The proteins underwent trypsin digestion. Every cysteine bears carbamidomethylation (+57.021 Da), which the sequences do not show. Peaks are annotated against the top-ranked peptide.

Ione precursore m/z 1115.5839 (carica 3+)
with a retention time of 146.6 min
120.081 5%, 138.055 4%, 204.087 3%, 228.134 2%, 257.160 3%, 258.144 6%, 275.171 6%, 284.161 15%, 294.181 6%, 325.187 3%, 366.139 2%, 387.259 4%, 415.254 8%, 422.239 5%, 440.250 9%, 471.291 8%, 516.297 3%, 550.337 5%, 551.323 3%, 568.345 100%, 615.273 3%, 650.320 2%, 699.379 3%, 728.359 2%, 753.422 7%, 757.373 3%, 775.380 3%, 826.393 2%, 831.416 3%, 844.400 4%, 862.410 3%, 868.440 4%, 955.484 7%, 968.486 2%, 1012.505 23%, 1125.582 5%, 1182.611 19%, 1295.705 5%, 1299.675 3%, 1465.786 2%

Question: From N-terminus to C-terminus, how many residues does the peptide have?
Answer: Residue count: 33.

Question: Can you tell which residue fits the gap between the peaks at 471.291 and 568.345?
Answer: Peak-to-peak difference 97.054; matches proline (P), residue mass 97.053.

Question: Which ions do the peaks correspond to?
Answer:
275.171	y2 +QK
471.291	y4 +PV
568.345	y5 +P
753.422	y7 +GQ
868.440	y8 +D
955.484	y9 +S
1012.505	y10 +G
1125.582	y11 +L
1182.611	y12 +G
1295.705	y13 +L
1465.786	y15 +GL
415.254	b4
516.297	b5 +T
775.380	b8 +DGS
862.410	b9 +S
1299.675	b13
257.160	y2-H2O
258.144	y2-NH3
551.323	y5-NH3
284.161	b3-H2O
757.373	b8-H2O
844.400	b9-H2O
387.259	a4
228.134	IN internal
294.181	PPV internal
325.187	PIN internal
422.239	QPPV internal
699.379	PINLFN internal
120.081	imm F

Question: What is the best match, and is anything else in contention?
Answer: STLITDGSSPINLFNTAFGLLGLGSDGQPPVQK - confident, 99%

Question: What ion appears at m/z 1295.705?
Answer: That peak, m/z 1295.705, is y13: the last 13 residues (LGLGSDGQPPVQK), charge 1+.

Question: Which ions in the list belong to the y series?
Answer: y2, y4, y5, y7, y8, y9, y10, y11, y12, y13 and y15.

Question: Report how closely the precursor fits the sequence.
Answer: Calculated m/z: 1115.5839; error: 0.0 ppm.

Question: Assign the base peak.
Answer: Ion y5 is the peak at m/z 568.345: the last 5 residues (PPVQK), charge 1+.